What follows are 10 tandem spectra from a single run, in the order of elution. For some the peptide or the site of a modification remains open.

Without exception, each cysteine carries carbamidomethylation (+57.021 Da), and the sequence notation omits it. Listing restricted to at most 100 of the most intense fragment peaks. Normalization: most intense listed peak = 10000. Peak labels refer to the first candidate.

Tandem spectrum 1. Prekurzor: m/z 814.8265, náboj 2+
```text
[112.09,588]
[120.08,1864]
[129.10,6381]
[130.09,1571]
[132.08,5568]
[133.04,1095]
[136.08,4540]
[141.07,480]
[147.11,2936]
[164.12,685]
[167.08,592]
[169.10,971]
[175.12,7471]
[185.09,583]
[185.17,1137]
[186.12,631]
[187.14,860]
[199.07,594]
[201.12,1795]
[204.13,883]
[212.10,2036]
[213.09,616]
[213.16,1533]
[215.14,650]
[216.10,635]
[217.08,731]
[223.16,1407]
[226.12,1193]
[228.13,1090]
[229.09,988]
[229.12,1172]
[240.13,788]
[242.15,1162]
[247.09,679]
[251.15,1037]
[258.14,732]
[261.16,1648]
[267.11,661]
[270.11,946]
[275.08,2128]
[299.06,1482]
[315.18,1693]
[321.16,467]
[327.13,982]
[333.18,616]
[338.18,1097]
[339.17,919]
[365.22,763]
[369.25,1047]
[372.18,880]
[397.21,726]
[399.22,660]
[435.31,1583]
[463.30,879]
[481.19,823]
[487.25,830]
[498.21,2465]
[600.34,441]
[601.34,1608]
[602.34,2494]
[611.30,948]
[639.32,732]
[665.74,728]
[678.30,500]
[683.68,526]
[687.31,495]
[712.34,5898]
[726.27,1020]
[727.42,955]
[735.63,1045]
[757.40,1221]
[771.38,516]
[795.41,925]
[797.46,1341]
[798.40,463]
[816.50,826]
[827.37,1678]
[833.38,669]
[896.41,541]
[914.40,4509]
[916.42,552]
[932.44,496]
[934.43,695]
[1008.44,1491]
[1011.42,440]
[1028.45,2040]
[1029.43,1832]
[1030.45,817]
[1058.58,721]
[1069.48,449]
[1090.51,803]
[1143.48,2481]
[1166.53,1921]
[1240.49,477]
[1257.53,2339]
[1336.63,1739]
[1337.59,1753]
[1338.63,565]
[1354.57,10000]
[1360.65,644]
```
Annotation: imm R-NH3 at 112.09 | imm C(cam) at 133.04 | imm Y at 136.08 | y(1) at 175.12 | a(2) at 247.09 | b(2) at 275.08 | y(2) at 338.18 | y(3)-NH3 at 481.19 | y(3) at 498.21 | y(4) at 611.30 | y(5) at 712.34 | y(6) at 827.37 | y(7)-H2O at 896.41 | y(7) at 914.40 | y(8)-H2O at 1011.42 | y(8) at 1029.43 | y(9) at 1143.48 | y(10)-NH3 at 1240.49 | y(10) at 1257.53 | y(11) at 1354.57
Peptide: NCPNNN[Deamidated]SDTLCYR
Reliability: 0.60
Runners-up: NCPNN[Deamidated]NSDTLCYR, probability 0.40
Too few site-determining ions to place the modification firmly.

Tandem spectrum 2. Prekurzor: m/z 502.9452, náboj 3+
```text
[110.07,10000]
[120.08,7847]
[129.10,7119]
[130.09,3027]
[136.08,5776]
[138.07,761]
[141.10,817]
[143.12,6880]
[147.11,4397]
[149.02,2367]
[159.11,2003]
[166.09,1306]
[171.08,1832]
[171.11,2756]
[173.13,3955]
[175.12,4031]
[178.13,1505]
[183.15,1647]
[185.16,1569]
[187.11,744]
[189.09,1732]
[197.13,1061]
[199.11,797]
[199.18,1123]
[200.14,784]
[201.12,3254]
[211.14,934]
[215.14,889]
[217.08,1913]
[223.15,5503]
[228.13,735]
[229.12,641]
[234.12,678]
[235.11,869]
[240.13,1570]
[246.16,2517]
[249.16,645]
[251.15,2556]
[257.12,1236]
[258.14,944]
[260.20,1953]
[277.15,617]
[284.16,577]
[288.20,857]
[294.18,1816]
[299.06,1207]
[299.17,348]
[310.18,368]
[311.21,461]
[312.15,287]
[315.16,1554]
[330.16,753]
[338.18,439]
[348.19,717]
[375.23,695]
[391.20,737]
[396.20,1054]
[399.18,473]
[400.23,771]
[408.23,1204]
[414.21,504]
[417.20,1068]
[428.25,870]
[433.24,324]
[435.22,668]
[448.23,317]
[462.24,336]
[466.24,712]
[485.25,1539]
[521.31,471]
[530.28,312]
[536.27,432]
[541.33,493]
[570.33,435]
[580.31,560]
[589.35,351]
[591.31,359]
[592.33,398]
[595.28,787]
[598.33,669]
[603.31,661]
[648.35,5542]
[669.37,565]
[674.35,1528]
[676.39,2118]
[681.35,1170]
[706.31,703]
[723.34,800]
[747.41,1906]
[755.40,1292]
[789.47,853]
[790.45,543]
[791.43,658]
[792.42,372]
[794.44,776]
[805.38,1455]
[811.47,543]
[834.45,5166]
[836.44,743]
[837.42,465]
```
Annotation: imm Y at 136.08 | y(1) at 175.12 | b(2) at 200.14 | b(3) at 315.16 | y(2) at 338.18 | b(4) at 428.25 | y(3)-H2O at 448.23 | y(3) at 466.24 | y(8)-H2O++ at 530.28 | b(5) at 541.33 | y(4) at 595.28 | y(5)-NH3 at 706.31 | y(5) at 723.34
Peptide: KADLIQLQEQYR selected as M+2
Reliability: 0.90
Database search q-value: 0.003

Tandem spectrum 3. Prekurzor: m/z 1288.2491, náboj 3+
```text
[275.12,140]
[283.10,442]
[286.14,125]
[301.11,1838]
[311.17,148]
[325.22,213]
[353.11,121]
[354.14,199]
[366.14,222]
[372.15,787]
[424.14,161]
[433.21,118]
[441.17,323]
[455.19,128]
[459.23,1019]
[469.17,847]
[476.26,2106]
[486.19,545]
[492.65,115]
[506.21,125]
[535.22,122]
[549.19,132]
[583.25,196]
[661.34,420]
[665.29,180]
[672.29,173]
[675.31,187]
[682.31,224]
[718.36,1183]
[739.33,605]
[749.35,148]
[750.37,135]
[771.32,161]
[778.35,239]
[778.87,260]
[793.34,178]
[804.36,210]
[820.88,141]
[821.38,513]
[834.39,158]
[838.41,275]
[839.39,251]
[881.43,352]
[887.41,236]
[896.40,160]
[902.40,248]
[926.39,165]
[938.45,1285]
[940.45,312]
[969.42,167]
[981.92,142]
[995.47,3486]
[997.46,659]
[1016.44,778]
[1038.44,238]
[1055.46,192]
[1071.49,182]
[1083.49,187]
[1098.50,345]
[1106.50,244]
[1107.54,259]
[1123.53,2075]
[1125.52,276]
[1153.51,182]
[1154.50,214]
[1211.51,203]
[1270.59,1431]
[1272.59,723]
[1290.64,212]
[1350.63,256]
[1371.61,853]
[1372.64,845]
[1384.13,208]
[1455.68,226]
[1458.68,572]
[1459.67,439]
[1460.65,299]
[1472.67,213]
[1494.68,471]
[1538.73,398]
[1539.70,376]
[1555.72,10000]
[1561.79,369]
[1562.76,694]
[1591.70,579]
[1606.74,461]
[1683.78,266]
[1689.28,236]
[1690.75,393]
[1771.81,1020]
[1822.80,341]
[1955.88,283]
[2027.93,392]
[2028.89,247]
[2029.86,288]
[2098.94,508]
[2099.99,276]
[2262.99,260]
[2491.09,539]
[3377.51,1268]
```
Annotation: HH internal at 275.12 | b(3)-H2O at 283.10 | PST internal at 286.14 | b(3) at 301.11 | NPV internal at 311.17 | b(4)-H2O at 354.14 | b(4) at 372.15 | PSTF internal at 433.21 | y(4)-NH3 at 459.23 | b(5)-NH3 at 469.17 | y(4) at 476.26 | b(5) at 486.19 | b(6) at 583.25 | y(6) at 661.34 | b(7)-NH3 at 665.29 | b(7) at 682.31 | y(7) at 718.36 | b(8) at 739.33 | y(15)++ at 778.35 | b(9)-NH3 at 821.38 | b(9) at 838.41 | y(8) at 881.43 | y(9) at 938.45 | b(20)++ at 981.92 | y(10) at 995.47 | y(11)-NH3 at 1106.50 | y(11) at 1123.53 | y(12) at 1270.59 | b(14) at 1371.61 | y(14) at 1458.68 | b(15) at 1472.67 | y(15)-NH3 at 1538.73 | y(15) at 1555.72 | y(16) at 1683.78 | y(20) at 2027.93 | y(21) at 2098.94 | b(25) at 2491.09
Peptide: DGQANPVGVGSDHHTQYAAGESQPSTFQGGYGGQPGFR selected as M+1
Reliability: 0.75
Runners-up: DGQANPVGVGSDHHTQYAAGESQ[Deamidated]PSTFQGGYGGQPGFR, probability 0.10; DGQANPVGVGSDHHTQ[Deamidated]YAAGESQPSTFQGGYGGQPGFR, probability 0.10
The extra dalton could be deamidation or an isotope peak.

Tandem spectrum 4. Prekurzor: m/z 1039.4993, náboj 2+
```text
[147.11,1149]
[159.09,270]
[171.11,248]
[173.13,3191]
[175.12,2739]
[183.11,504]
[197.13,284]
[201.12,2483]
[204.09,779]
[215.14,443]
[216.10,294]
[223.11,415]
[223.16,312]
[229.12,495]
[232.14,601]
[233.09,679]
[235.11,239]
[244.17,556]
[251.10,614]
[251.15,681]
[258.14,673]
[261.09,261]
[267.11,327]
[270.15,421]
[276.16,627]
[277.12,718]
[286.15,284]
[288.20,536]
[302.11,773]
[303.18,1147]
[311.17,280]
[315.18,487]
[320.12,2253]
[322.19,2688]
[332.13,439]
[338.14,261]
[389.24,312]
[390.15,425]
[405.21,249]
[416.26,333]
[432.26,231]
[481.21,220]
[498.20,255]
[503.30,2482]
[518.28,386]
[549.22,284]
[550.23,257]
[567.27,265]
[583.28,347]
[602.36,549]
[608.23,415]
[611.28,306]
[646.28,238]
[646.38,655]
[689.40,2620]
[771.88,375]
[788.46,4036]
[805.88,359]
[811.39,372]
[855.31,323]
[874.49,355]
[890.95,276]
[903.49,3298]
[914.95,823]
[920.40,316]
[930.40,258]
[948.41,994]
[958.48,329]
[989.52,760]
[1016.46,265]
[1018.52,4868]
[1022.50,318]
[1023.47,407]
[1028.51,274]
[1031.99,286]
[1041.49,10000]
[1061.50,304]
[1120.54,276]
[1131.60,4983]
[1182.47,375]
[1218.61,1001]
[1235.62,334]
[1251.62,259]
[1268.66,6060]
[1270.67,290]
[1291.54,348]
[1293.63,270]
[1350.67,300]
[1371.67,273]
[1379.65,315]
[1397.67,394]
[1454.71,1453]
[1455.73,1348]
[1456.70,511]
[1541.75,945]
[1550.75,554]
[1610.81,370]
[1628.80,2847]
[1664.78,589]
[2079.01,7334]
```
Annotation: y(1) at 147.11 | a(2) at 173.13 | b(2)-H2O at 183.11 | b(2) at 201.12 | y(2)-H2O at 258.14 | y(2) at 276.16 | y(3) at 389.24 | y(4) at 518.28 | y(5) at 646.38 | y(7) at 874.49 | y(8) at 989.52 | y(10) at 1218.61
Peptide: SIVDN[Deamidated]GLCTQDEVKEIEK
Reliability: 0.70

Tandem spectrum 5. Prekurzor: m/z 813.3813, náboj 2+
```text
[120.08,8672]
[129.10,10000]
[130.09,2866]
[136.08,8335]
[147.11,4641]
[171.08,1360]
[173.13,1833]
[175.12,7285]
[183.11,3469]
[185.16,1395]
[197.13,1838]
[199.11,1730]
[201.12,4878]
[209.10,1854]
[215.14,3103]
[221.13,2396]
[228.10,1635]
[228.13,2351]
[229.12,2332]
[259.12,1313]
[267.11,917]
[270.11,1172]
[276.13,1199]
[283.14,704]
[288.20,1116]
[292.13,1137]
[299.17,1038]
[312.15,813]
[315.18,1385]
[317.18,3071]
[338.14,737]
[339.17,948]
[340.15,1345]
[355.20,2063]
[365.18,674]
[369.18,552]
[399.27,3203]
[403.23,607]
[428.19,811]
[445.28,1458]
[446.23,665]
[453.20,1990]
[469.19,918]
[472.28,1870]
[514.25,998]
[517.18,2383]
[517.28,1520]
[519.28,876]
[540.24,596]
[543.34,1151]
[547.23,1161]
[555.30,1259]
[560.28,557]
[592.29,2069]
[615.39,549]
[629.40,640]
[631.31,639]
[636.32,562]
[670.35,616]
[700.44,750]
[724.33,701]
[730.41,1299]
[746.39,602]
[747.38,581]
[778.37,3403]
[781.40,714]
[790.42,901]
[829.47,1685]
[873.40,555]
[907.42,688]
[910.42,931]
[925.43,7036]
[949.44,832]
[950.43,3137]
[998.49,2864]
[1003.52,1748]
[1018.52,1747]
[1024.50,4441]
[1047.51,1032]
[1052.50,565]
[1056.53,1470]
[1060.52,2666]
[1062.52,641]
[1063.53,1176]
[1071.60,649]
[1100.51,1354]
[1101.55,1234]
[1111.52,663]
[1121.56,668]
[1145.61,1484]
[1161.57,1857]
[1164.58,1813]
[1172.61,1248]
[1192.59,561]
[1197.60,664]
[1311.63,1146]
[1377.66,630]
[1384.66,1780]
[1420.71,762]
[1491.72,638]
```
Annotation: imm F at 120.08 | y(1) at 175.12 | a(2) at 221.13 | y(5) at 592.29 | y(6) at 778.37 | y(7)-H2O at 907.42 | y(7) at 925.43 | y(8) at 1024.50 | y(9) at 1161.57 | y(11) at 1377.66
Peptide: TFN[Deamidated]THVFWSIGCR
Reliability: 0.85
Runners-up: TFNTHVFWSIGCR selected as M+1, probability 0.05
The extra dalton could be deamidation or an isotope peak.

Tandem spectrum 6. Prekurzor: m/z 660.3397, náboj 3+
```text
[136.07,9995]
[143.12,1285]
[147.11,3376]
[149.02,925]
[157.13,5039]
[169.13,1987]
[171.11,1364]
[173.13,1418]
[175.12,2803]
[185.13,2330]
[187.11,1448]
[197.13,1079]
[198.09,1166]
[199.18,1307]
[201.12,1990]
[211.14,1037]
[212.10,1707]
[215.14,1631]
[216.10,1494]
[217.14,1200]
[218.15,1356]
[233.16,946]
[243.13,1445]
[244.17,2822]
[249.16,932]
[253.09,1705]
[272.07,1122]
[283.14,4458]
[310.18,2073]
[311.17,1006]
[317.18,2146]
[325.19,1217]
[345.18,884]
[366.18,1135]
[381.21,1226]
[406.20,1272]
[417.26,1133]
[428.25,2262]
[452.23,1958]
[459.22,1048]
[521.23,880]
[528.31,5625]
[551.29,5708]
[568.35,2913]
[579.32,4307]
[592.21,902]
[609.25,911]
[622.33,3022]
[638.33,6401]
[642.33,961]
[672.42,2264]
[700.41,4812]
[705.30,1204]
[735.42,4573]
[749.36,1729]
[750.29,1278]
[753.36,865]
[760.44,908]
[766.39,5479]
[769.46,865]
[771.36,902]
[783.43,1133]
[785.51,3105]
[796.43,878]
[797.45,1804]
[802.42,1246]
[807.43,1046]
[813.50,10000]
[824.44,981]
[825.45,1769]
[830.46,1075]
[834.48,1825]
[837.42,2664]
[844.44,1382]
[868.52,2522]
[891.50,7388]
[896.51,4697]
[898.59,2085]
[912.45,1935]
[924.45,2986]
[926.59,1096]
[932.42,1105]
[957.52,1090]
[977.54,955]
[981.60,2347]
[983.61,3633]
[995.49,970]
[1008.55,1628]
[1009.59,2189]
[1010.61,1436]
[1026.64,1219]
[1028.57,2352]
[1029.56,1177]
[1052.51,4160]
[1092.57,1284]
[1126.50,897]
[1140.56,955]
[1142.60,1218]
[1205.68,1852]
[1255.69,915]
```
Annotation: y(1) at 175.12 | b(2)-NH3 at 272.07 | y(4) at 452.23 | y(5) at 551.29 | b(5)-H2O at 592.21 | y(6) at 622.33 | b(6)-H2O at 705.30 | y(7) at 735.42 | y(8) at 834.48 | y(9) at 891.50 | b(8)-H2O at 932.42 | y(10) at 1028.57 | b(10)-H2O at 1126.50 | y(11) at 1142.60 | y(12) at 1255.69
Peptide: QCSSFLLNHGVLAVGYGR selected as M+1
Reliability: 0.99
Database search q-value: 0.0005

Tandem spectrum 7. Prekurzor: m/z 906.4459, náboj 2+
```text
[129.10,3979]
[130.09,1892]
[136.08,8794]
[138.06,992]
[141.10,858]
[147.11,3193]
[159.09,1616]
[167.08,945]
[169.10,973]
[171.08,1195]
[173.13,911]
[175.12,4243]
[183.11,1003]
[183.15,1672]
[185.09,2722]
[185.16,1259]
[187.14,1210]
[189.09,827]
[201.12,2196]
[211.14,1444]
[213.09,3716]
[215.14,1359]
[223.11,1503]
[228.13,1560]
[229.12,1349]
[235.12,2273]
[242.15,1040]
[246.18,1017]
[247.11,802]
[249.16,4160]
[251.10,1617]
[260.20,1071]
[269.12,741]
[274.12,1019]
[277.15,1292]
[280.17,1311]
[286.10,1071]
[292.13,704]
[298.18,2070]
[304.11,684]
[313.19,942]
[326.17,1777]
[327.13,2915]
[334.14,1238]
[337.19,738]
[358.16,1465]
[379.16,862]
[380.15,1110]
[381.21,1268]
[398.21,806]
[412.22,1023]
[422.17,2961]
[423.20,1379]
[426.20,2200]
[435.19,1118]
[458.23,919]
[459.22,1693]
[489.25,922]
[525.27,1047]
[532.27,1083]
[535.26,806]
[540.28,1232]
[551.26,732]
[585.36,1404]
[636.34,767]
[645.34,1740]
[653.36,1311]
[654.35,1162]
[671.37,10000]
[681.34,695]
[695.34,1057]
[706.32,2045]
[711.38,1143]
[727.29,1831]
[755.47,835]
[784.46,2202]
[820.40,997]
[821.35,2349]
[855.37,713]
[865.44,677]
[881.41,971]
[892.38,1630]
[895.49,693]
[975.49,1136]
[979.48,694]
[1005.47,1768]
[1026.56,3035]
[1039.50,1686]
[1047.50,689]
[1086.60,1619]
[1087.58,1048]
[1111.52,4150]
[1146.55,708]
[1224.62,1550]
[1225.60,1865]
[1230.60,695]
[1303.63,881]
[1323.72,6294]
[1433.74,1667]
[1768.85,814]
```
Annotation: y(1)-H2O at 129.10 | y(1)-NH3 at 130.09 | imm Y at 136.08 | y(1) at 147.11 | b(2)-H2O at 171.08 | b(2) at 189.09 | b(3)-H2O at 334.14 | y(3) at 422.17 | b(4)-H2O at 435.19 | y(4) at 535.26 | y(10)-NH3++ at 551.26 | y(6) at 706.32 | y(7) at 821.35 | y(8) at 892.38 | y(9) at 1005.47 | b(11)-NH3 at 1146.55
Peptide: STYTLQLLAN[Deamidated]GNICDK
Reliability: 0.98
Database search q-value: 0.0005

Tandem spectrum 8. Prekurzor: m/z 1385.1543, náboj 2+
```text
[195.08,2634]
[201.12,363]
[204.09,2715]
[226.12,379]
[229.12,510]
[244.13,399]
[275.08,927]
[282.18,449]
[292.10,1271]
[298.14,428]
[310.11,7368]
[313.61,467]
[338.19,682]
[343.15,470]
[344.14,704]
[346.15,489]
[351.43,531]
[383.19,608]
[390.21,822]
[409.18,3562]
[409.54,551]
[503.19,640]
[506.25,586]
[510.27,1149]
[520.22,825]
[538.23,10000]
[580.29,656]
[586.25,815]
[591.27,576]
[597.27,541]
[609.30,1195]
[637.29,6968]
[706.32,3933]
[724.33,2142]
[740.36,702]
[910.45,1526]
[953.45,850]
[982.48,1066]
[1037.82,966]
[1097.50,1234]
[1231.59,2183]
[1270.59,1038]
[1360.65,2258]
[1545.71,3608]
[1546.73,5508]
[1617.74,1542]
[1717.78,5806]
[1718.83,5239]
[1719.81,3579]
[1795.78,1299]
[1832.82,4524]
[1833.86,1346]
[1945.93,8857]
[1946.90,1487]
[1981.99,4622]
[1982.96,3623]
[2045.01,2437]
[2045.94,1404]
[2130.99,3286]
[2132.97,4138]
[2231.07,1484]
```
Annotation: VE-CO internal at 201.12 | VE internal at 229.12 | b(3)-H2O at 292.10 | b(3) at 310.11 | y(2) at 338.19 | DVE internal at 344.14 | b(4) at 409.18 | y(4) at 510.27 | b(5)-H2O at 520.22 | b(5) at 538.23 | a(6) at 609.30 | b(6) at 637.29 | b(7)-H2O at 706.32 | b(7) at 724.33 | y(6) at 740.36 | y(8) at 910.45 | y(11) at 1231.59 | y(12) at 1360.65 | y(14) at 1545.71 | y(14) isotope at 1546.73 | y(16) at 1717.78 | y(17) at 1832.82 | y(18) at 1945.93 | y(19) at 2045.01 | y(21) at 2231.07
Peptide: GHDVEVSVLDTAGQESYAGITETAYR selected as M+1
Reliability: 0.99
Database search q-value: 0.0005

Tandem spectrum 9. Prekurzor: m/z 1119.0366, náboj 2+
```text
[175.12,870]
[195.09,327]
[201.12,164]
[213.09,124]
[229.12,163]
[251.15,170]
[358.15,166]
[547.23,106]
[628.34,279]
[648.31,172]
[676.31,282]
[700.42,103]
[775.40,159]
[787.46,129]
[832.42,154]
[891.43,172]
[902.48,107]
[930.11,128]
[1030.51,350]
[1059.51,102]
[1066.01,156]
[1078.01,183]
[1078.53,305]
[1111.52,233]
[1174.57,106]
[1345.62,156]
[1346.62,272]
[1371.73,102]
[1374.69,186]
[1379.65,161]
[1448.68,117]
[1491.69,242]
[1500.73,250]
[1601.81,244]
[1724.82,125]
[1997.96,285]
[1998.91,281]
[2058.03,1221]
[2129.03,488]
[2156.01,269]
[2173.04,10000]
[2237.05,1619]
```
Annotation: a(5) at 648.31 | b(5) at 676.31 | y(6) at 700.42 | y(11) at 1345.62 | y(11) isotope at 1346.62
Peptide: YDFLHITPPMCCPEILTK selected as M+2
Reliability: 0.60

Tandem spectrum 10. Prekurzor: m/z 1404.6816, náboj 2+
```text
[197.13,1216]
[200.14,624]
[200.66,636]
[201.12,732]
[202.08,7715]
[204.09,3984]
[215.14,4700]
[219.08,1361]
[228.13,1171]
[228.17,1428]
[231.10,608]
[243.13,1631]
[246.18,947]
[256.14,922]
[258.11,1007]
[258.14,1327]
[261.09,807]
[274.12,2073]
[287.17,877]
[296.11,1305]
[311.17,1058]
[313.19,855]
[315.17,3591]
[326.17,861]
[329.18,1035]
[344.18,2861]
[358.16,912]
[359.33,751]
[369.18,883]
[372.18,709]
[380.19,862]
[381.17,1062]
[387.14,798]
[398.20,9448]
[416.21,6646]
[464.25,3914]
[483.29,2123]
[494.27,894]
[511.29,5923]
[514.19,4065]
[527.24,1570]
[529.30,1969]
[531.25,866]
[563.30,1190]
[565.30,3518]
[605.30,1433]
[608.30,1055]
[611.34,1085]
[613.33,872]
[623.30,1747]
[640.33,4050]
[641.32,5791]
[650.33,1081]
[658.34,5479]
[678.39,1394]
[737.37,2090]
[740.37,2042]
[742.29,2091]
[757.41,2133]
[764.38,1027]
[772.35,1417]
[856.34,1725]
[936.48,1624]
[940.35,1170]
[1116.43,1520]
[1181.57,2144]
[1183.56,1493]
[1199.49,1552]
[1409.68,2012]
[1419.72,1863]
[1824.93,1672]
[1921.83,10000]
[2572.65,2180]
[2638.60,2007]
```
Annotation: IT-H2O internal at 197.13 | NI-CO internal at 200.14 | b(2) at 202.08 | IT internal at 215.14 | SM internal at 219.08 | NI internal at 228.13 | y(2)-H2O at 228.17 | LE internal at 243.13 | y(2) at 246.18 | ME internal at 261.09 | a(3) at 287.17 | NIT-H2O internal at 311.17 | b(3) at 315.17 | TLE-H2O internal at 326.17 | NIT internal at 329.18 | TLE internal at 344.18 | b(4)-H2O at 398.20 | b(4) at 416.21 | y(4) at 464.25 | b(5)-H2O at 511.29 | PWDD internal at 514.19 | b(5) at 529.30 | y(5) at 565.30 | b(6)-H2O at 640.33 | b(6)-NH3 at 641.32 | b(6) at 658.34 | y(6) at 678.39 | b(7)-NH3 at 740.37 | b(7) at 757.41 | y(8) at 936.48 | y(10) at 1181.57 | y(12) at 1409.68
Peptide: SNITLEVKPWDDEVNMEELTSMVK selected as M+1
Reliability: 0.99
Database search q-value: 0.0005

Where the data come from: Source organism: Schistosoma mansoni. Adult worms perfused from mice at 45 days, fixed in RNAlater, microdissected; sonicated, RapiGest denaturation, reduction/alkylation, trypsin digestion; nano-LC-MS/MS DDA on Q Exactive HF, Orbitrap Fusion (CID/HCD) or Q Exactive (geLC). The sample: material: male head; time: adult, 45 days after mouse infection; sex: male. Cleavage enzyme: trypsin.